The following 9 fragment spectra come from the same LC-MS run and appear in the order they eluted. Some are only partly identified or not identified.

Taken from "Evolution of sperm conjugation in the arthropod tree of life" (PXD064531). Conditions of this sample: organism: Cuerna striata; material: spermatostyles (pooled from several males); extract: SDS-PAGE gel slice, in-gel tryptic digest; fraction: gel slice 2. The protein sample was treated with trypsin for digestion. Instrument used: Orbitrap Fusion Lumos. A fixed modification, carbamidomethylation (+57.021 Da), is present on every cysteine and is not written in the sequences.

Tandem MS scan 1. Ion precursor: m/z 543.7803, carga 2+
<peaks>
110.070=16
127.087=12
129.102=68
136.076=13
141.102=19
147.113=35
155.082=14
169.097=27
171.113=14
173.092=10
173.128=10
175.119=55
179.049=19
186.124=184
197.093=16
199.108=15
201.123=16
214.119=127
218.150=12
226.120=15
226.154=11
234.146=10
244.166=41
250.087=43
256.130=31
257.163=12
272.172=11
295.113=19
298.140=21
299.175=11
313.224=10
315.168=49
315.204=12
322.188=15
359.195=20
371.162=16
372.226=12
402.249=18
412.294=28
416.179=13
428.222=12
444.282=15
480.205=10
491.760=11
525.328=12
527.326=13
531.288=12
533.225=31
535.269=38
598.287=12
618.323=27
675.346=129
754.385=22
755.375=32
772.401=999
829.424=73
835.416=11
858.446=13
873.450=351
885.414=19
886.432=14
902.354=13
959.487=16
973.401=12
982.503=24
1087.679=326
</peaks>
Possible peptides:
1. NVTPGSEQVR | 0.99
Marked peaks:
175.119,y1
402.249,y3
531.288,y4
618.323,y5
675.346,y6
772.401,y7
873.450,y8
214.119,b2
315.168,b3
257.163,y2-NH3
754.385,y7-H2O
755.375,y7-NH3
428.222,y8-H2O++
197.093,b2-NH3
298.140,b3-NH3
186.124,a2
535.269,precursor-NH3++
127.087,int PG-CO
155.082,int PG
171.113,int TP-CO
173.128,int VT-CO
199.108,int TP
201.123,int VT
256.130,int TPG
598.287,int PGSEQV

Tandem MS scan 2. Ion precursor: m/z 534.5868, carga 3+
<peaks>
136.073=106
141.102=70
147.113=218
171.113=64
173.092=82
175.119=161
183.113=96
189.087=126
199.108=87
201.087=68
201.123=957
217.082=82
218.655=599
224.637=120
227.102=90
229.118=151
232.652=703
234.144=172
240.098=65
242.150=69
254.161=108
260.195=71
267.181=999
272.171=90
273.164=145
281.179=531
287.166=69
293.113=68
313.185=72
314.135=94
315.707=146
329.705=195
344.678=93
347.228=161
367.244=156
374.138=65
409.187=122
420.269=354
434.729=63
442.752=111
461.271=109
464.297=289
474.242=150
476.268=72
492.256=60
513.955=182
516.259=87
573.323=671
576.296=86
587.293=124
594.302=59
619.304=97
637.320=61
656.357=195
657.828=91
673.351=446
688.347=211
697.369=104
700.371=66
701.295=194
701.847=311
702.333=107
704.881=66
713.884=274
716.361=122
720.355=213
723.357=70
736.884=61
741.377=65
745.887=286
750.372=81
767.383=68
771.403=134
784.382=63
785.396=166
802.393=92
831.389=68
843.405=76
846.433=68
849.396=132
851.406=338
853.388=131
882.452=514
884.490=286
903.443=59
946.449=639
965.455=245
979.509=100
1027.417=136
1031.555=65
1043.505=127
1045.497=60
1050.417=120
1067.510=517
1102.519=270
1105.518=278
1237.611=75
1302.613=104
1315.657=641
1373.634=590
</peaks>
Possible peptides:
1. DLAEAHYEPN[Deamidated]NISK | 0.95
2. DLAEAHYEPNN[Deamidated]ISK | 0.05
Marked peaks for the first candidate:
147.113,y1
234.144,y2
347.228,y3
461.271,y4
576.296,y5
673.351,y6
802.393,y7
965.455,y8
1102.519,y9
1373.634,y12
229.118,b2
784.382,y7-H2O
201.123,a2
136.073,Imm-Y

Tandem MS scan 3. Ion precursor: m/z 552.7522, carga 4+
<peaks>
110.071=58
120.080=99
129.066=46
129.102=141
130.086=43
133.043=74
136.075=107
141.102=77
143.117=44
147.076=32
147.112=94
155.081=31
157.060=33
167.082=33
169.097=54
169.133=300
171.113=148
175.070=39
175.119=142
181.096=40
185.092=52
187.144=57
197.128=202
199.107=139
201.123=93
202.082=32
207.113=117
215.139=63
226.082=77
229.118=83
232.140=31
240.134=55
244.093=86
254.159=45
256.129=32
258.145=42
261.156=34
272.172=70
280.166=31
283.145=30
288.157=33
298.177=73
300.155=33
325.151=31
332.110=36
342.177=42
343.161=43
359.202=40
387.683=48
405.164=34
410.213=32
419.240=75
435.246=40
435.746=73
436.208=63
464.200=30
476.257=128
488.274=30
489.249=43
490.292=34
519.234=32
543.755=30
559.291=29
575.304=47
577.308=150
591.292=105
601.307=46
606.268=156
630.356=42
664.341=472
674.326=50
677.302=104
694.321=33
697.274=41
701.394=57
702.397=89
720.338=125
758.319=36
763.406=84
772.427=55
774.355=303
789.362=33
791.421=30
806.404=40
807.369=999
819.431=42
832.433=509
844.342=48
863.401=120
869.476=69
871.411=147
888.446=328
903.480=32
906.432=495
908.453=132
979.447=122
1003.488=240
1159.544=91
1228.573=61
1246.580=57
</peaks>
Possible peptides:
1. PRPHSPFCPTCPPASCPSR | 0.99
Marked peaks:
175.119,y1
359.202,y3
519.234,y4
606.268,y5
677.302,y6
774.355,y7
387.683,y7++
871.411,y8
436.208,y8++
254.159,b2
488.274,b4
575.304,b5
288.157,b5++
819.431,b7
410.213,b7++
979.447,b8
342.177,y3-NH3
1159.544,b10-H2O
110.071,Imm-H
120.080,Imm-F
133.043,Imm-C(cam)

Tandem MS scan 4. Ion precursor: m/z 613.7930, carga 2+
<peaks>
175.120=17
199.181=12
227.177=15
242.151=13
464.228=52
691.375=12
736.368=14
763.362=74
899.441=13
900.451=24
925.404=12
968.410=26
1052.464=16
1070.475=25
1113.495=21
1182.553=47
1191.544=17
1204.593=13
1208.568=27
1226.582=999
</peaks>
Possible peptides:
1. LQAELADMTGR + a sodium ion in place of a proton (+21.982 Da) (site open) | 0.40
2. RAPSM[Oxidation]GFSAMR | 0.10
Marked peaks for the first candidate:
175.120,y1
464.228,y4
1113.495,y10
242.151,b2
763.362,b7
1052.464,b10
968.410,y9-NH3
1226.582,precursor

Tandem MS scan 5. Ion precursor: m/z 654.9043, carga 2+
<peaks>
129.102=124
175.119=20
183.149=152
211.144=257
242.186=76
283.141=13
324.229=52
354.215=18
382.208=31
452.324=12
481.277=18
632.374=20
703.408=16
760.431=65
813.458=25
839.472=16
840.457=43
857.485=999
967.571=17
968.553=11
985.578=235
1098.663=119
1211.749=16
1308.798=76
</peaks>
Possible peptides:
1. PIIKPGAGVVTTR | 0.99
Marked peaks:
175.119,y1
632.374,y6
703.408,y7
760.431,y8
857.485,y9
985.578,y10
1098.663,y11
1211.749,y12
211.144,b2
324.229,b3
452.324,b4
839.472,y9-H2O
840.457,y9-NH3
967.571,y10-H2O
968.553,y10-NH3
183.149,a2
1308.798,precursor
242.186,int IK
283.141,int PGAG
354.215,int KPGA
382.208,int PGAGV
481.277,int PGAGVV

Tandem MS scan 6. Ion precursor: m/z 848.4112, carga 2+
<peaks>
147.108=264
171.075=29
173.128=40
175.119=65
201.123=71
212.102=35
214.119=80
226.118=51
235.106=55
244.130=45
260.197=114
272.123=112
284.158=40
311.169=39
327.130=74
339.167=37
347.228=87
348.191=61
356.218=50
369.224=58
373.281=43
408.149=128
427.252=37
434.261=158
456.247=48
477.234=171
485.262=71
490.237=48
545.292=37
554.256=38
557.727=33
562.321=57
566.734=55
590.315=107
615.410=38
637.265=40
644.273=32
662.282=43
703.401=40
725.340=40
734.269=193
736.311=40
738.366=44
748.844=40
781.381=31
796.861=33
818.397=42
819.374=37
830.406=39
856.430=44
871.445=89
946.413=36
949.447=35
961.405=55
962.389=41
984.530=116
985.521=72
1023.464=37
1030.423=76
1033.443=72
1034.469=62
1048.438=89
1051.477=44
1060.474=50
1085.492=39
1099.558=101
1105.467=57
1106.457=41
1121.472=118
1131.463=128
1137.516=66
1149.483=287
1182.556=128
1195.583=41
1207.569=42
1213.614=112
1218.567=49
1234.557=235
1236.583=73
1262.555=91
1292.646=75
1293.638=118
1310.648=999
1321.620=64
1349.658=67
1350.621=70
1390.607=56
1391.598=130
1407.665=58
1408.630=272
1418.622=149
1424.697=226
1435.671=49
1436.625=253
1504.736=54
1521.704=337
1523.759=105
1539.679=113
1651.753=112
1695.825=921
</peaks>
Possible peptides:
1. GDVNPNDINSTISSIK and a sodium ion in place of a proton (+21.982 Da), position not fixed by the fragments | 0.90
Marked peaks:
260.197,y2
347.228,y3
434.261,y4
1099.558,y10
1213.614,y11
1310.648,y12
1424.697,y13
1523.759,y14
272.123,b3
734.269,b7
961.405,b9
1048.438,b10
1149.483,b11
1262.555,b12
1436.625,b14
1195.583,y11-H2O
1292.646,y12-H2O
1293.638,y12-NH3
1407.665,y13-NH3
1030.423,b10-H2O
1131.463,b11-H2O
1418.622,b14-H2O
244.130,a3
1408.630,a14
311.169,int VNP

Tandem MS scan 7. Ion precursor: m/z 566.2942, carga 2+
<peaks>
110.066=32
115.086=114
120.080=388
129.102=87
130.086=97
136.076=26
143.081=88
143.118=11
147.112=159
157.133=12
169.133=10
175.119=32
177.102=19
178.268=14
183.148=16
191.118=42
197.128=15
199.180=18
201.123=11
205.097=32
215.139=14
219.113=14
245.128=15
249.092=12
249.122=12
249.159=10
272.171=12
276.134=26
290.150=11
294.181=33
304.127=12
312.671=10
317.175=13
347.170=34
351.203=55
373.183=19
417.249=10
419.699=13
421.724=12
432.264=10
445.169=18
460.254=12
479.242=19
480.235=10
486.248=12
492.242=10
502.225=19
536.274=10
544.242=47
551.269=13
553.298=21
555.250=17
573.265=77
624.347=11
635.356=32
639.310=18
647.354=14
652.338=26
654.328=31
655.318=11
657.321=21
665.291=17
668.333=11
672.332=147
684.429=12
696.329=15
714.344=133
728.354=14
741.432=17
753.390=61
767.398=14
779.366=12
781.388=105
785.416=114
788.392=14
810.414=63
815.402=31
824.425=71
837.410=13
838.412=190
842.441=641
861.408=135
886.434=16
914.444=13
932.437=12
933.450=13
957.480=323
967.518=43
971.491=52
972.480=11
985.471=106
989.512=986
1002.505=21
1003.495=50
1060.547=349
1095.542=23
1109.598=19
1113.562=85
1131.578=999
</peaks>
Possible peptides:
1. AAFGLVAEGFK and a sodium ion in place of a proton (+21.982 Da), position not fixed by the fragments | 0.90
Marked peaks:
147.112,y1
294.181,y2
351.203,y3
502.225,y4
573.265,y5
672.332,y6
785.416,y7
842.441,y8
421.724,y8++
989.512,y9
1060.547,y10
143.081,b2
290.150,b3
347.170,b4
460.254,b5
781.388,b8
838.412,b9
985.471,b10
129.102,y1-H2O
130.086,y1-NH3
555.250,y5-H2O
654.328,y6-H2O
767.398,y7-H2O
824.425,y8-H2O
971.491,y9-H2O
972.480,y9-NH3
486.248,y9-H2O++
115.086,a2
432.264,a5
753.390,a8
810.414,a9
957.480,a10
1131.578,precursor
177.102,int FG-CO
191.118,int AF-CO
205.097,int FG
219.113,int AF
276.134,int AFG
417.249,int FGLV
120.080,Imm-F

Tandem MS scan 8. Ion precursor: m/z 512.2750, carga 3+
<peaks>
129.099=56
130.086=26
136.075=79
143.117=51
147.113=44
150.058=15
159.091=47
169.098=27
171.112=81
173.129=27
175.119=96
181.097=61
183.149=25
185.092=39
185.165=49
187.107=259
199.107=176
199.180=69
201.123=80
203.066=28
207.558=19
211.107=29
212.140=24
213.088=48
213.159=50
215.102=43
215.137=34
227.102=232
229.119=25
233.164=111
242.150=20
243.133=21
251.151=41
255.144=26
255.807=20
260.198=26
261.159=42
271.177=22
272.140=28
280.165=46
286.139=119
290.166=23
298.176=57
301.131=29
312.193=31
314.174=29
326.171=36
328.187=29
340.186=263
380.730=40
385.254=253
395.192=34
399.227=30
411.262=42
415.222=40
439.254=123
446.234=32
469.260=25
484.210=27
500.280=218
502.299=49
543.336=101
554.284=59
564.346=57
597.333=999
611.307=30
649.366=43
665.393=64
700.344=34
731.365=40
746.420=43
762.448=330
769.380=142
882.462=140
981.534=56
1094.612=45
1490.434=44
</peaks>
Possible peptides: no confident match

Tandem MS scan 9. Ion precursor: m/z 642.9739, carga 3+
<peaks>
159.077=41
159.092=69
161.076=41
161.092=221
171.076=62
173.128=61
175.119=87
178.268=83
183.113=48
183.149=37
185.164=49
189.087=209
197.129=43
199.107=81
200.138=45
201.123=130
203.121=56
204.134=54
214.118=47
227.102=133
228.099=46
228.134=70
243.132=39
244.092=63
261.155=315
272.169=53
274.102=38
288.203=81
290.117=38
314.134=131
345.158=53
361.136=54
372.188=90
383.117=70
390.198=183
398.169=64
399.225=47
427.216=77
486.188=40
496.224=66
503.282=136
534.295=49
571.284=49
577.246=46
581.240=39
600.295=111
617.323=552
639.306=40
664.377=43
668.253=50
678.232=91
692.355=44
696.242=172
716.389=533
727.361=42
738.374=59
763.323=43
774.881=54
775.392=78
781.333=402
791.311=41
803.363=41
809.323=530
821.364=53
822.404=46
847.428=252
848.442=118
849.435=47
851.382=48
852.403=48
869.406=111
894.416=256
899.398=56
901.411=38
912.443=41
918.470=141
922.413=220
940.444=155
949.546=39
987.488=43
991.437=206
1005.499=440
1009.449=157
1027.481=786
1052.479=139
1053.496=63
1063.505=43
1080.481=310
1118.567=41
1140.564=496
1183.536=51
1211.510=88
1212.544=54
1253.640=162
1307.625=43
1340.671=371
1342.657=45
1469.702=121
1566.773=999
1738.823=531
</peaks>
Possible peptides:
1. STGDPESLISAMVNLEGGK with a sodium ion in place of a proton (+21.982 Da); the site is not settled | 0.90
Marked peaks:
204.134,y2
261.155,y3
390.198,y4
503.282,y5
617.323,y6
716.389,y7
847.428,y8
918.470,y9
1005.499,y10
1118.567,y11
1469.702,y14
1566.773,y15
1738.823,y17
189.087,b2
361.136,b4
696.242,b7
809.323,b8
922.413,b9
1009.449,b10
1080.481,b11
1211.510,b12
372.188,y4-H2O
600.295,y6-NH3
987.488,y10-H2O
774.881,y15-H2O++
775.392,y15-NH3++
171.076,b2-H2O
228.099,b3-H2O
678.232,b7-H2O
791.311,b8-H2O
991.437,b10-H2O
161.092,a2
781.333,a8
894.416,a9
1052.479,a11
159.077,int TG
173.128,int SL-CO
183.113,int SL-H2O
200.138,int NL-CO
201.123,int SL
214.118,int VN
228.134,int NL
243.132,int LE
244.092,int EGG
274.102,int TGD
290.117,int SAM
345.158,int MVN